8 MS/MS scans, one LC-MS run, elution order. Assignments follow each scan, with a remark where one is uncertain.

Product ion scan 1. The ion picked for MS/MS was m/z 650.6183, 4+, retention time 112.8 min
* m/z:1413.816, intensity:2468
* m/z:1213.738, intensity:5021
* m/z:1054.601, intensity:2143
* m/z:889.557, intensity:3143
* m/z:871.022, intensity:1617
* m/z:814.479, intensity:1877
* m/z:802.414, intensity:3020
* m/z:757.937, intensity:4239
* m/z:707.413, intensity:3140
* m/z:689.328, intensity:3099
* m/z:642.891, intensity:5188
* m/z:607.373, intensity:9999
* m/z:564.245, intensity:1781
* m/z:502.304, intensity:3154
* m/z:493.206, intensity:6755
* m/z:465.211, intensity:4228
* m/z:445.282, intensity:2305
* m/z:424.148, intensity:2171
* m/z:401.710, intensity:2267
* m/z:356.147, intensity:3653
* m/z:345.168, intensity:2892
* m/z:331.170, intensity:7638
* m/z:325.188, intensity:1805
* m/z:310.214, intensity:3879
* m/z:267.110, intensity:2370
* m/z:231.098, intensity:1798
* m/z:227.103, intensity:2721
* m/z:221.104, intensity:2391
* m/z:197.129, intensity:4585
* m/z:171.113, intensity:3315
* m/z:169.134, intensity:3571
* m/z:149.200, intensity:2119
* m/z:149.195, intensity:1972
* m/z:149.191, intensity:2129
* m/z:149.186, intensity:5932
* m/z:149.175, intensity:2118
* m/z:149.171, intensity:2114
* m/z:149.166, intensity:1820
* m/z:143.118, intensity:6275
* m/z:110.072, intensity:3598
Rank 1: VAPEEHPVLLTEAPLNPK(+304.21)ANR
Confidence: strong, 90%
Could also be: none close
Marked peaks: 110.072: Imm-H | 143.118: a2 | 169.134: internal PV-CO | 171.113: b2 | 197.129: internal PV | 227.103: internal PE | 231.098: internal TE | 267.110: internal EH | 310.214: internal PVL | 325.188: internal PLN | 356.147: internal PEE | 445.282: y5^2 | 493.206: internal PEEH | 502.304: y6^2 | 607.373: y8^2 | 642.891: y9^2 | 689.328: internal PEEHPV | 707.413: y10^2 | 757.937: y11^2 | 814.479: y12^2 | 871.022: y13^2 | 889.557: y5 | 1213.738: y8 | 1413.816: y10

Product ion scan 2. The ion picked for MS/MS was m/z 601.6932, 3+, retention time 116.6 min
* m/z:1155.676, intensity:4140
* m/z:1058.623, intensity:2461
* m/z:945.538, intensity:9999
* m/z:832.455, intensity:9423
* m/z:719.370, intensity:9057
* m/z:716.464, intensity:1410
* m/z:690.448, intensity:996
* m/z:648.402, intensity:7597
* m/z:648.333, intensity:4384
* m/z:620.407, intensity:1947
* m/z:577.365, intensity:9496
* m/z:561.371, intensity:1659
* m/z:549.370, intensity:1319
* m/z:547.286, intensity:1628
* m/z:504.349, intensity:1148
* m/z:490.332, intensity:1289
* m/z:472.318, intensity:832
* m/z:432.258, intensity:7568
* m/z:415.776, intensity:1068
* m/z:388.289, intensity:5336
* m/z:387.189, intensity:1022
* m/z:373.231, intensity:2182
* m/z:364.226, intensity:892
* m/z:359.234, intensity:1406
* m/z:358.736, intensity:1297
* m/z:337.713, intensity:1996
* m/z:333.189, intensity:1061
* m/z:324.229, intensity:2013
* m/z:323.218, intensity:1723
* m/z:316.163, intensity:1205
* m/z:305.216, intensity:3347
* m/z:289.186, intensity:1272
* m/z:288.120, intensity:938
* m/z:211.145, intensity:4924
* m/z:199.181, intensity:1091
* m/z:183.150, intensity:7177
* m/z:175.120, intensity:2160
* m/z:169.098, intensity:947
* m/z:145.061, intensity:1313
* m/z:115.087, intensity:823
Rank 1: SGK(+304.21)APILIATDVASR
Confidence: very strong, 99%
Could also be: none close
Marked peaks: 145.061: b2 | 169.098: internal AP | 175.120: y1 | 183.150: internal PI-CO | 211.145: internal PI | 288.120: internal ATD | 289.186: b3^2 | 305.216: tag ion | 316.163: y3-NH3 | 324.229: internal PIL | 333.189: y3 | 364.226: b5-H2O^2 | 373.231: b5^2 | 387.189: internal ATDV | 432.258: y4 | 490.332: internal GK(+304.21) | 504.349: internal K(+304.21)A | 547.286: y5 | 549.370: a3 | 561.371: internal GK(+304.21)A | 577.365: b3 | 620.407: a4 | 648.333: y6 | 648.402: b4 | 719.370: y7 | 832.455: y8 | 945.538: y9 | 1058.623: y10 | 1155.676: y11

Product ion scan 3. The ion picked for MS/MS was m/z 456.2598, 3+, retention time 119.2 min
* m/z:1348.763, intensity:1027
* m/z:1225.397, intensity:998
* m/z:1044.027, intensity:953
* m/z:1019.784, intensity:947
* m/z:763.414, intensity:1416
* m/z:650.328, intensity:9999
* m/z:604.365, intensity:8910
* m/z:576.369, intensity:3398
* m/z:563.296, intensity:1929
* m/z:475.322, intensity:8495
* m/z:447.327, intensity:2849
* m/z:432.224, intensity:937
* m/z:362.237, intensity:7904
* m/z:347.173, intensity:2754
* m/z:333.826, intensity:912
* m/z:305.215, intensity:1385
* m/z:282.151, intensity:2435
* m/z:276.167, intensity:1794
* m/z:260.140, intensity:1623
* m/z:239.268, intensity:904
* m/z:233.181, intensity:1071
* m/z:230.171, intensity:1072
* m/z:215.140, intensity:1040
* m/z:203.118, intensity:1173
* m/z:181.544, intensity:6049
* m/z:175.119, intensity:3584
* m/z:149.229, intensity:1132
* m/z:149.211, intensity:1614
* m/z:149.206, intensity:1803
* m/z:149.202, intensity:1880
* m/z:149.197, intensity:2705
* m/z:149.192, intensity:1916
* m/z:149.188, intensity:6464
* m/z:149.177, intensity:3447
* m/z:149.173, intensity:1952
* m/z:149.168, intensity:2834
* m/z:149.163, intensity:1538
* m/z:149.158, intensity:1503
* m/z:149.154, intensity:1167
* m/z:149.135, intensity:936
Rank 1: (+304.21)-GLEISGT(-18.01)FTR
Confidence: moderate, 70%
Could also be: (+304.21)-GLEISGTFT(-18.01)R - very weak, 10%
Marked peaks (top candidate): 175.119: y1 | 203.118: y3-H2O^2 | 276.167: y2 | 282.151: y5^2 | 305.215: tag ion | 362.237: b1 | 447.327: a2 | 475.322: b2 | 563.296: y5 | 576.369: a3 | 604.365: b3 | 650.328: y6 | 763.414: y7

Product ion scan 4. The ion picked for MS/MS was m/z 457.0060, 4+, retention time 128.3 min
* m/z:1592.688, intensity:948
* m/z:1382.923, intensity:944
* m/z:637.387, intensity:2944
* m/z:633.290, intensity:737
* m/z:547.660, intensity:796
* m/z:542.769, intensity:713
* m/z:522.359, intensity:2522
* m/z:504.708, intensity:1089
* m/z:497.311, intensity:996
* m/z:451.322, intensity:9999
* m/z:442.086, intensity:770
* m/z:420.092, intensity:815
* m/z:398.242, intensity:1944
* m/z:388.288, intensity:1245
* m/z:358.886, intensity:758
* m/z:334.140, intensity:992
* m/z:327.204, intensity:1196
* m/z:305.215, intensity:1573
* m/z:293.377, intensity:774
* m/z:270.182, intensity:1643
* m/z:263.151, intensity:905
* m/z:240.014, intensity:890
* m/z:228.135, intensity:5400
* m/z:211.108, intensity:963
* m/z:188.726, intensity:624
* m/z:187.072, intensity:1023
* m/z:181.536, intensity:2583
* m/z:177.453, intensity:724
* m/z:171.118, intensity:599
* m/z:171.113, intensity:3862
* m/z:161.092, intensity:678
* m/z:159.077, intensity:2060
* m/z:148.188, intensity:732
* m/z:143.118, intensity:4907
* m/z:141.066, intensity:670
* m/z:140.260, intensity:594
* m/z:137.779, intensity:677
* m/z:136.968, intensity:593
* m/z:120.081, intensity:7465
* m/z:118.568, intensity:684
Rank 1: AVVQVFEGTSGIDAK(+304.21)
Confidence: very strong, 99%
Could also be: none close
Marked peaks: 120.081: Imm-F | 141.066: internal GT-H2O | 143.118: a2 | 159.077: internal GT | 171.113: b2 | 187.072: internal EG | 228.135: internal VQ | 270.182: b3 | 305.215: tag ion | 327.204: internal VVQ | 334.140: internal FEG | 398.242: b4 | 451.322: y1 | 497.311: b5 | 522.359: y2 | 637.387: y3

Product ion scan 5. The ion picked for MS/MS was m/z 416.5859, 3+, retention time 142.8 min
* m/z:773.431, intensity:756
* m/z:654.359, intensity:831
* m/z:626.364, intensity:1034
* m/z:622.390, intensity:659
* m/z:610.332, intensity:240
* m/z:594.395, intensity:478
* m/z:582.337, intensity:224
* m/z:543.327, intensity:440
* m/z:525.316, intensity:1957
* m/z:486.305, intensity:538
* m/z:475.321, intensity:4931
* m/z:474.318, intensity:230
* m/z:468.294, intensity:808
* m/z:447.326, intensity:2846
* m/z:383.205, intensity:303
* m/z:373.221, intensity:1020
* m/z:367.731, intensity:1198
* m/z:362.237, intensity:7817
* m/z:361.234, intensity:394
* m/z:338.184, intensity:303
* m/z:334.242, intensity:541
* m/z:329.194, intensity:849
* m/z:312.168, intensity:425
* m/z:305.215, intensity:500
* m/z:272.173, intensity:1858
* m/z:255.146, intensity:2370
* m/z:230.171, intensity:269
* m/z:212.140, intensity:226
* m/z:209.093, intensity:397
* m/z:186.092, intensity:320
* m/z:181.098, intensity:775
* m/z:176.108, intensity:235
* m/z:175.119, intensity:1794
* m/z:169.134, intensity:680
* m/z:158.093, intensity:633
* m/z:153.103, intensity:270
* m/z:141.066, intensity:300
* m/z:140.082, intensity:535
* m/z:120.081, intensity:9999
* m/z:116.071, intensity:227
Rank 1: no peptide assigned

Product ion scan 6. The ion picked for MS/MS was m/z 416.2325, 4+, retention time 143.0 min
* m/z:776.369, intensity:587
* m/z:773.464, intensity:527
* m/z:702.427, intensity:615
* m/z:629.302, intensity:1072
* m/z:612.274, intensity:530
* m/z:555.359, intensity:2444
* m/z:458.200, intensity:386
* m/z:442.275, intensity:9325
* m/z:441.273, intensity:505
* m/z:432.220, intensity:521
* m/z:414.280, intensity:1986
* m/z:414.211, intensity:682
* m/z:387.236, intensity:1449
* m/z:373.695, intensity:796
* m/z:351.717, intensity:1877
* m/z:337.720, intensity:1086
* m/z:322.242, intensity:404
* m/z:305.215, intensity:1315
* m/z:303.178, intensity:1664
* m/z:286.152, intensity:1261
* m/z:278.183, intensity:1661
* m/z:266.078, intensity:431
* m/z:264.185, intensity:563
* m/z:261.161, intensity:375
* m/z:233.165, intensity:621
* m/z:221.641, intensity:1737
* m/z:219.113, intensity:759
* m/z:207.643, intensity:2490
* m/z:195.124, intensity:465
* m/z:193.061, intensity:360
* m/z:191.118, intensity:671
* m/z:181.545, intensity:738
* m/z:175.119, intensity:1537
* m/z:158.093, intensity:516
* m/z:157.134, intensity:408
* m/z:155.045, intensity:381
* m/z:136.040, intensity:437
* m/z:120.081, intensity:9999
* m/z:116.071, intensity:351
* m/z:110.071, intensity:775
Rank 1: (+304.21)-HIFALFNT(-18.01)EQR
Confidence: moderate, 80%
Could also be: (+304.21)-HIFALFNTE(-18.01)QR - very weak, 10%
Marked peaks (top candidate): 110.071: Imm-H | 120.081: Imm-F | 158.093: y1-NH3 | 175.119: y1 | 191.118: internal FA-CO | 219.113: internal FA | 221.641: b1^2 | 233.165: internal IF-CO | 261.161: internal IF | 278.183: b2^2 | 286.152: y2-NH3 | 303.178: y2 | 305.215: tag ion | 351.717: b3^2 | 387.236: b4^2 | 414.211: y3-H2O | 414.280: a1 | 432.220: y3 | 442.275: b1 | 555.359: b2 | 612.274: y5-NH3 | 629.302: y5 | 702.427: b3 | 773.464: b4 | 776.369: y6

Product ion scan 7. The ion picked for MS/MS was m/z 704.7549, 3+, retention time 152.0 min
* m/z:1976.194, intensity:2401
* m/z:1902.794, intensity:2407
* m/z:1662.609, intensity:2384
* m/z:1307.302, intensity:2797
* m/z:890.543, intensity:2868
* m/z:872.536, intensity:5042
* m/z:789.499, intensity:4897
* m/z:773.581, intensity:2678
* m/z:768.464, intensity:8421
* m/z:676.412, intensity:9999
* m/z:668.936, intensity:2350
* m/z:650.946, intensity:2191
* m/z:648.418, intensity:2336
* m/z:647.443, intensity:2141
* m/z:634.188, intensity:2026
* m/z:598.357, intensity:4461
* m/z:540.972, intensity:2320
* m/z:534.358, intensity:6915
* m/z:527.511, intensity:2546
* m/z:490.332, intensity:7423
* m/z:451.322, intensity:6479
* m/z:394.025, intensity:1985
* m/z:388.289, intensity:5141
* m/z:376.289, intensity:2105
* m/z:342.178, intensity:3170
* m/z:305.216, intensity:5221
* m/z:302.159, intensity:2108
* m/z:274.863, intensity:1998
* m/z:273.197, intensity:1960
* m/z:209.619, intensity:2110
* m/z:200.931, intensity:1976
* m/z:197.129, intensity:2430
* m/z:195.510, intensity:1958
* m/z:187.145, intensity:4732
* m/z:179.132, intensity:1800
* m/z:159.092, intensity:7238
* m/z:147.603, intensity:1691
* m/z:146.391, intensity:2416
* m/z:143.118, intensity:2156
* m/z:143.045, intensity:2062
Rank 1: K(+304.21)GWLTINNIGIM(+15.99)K(+304.21)
Confidence: strong, 95%
Could also be: none close
Marked peaks: 159.092: Imm-W | 305.216: tag ion | 342.178: internal INN | 451.322: y1 | 490.332: b2 | 534.358: y2-CH4SO | 598.357: y2 | 647.443: y3-CH4SO | 648.418: a3 | 676.412: b3 | 768.464: y4 | 789.499: b4 | 872.536: b5-H2O | 890.543: b5

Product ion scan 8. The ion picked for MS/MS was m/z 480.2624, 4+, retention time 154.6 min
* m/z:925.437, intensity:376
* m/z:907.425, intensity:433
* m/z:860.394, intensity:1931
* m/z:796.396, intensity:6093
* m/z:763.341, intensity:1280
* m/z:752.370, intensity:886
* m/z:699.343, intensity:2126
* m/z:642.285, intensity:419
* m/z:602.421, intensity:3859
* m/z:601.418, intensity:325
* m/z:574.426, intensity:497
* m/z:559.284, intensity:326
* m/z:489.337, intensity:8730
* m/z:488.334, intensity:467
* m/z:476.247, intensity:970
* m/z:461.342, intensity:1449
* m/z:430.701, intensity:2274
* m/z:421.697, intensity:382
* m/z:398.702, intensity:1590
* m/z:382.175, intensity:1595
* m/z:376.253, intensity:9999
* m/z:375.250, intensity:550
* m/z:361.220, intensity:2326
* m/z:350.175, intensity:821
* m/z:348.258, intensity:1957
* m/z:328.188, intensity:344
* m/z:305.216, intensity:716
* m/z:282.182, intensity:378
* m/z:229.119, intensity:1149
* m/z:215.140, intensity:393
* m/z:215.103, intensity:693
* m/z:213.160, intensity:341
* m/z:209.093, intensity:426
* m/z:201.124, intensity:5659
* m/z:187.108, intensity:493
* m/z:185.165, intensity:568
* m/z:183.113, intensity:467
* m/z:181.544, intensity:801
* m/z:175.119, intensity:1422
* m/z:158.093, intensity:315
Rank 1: (+304.21)-AILVDLEPGT(-18.01)M(+15.99)DSVR
Confidence: strong, 85%
Could also be: none close
Marked peaks: 158.093: y1-NH3 | 175.119: y1 | 185.165: internal LV-CO | 187.108: internal SV | 201.124: internal DL-CO | 213.160: internal LV | 215.103: internal VD | 229.119: internal DL | 305.216: tag ion | 328.188: internal LVD | 348.258: a1 | 350.175: y7-CH4SO^2 | 361.220: y3 | 376.253: b1 | 382.175: y7^2 | 398.702: y8-CH4SO^2 | 421.697: y8-H2O^2 | 430.701: y8^2 | 461.342: a2 | 476.247: y4 | 489.337: b2 | 559.284: y5-CH4SO | 574.426: a3 | 602.421: b3 | 699.343: y7-CH4SO | 763.341: y7 | 796.396: y8-CH4SO | 860.394: y8 | 925.437: y9-CH4SO

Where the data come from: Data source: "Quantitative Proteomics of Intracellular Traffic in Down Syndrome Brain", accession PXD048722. The origin of the sample is Mus musculus. Experimental condition: strain: Ts65Dn x B6C3F1 offspring; material: cerebral cortex synaptic fraction; extract: Triton-insoluble synaptic fraction. The digesting enzyme was trypsin. The mass spectrometer used for acquisition was Orbitrap Fusion.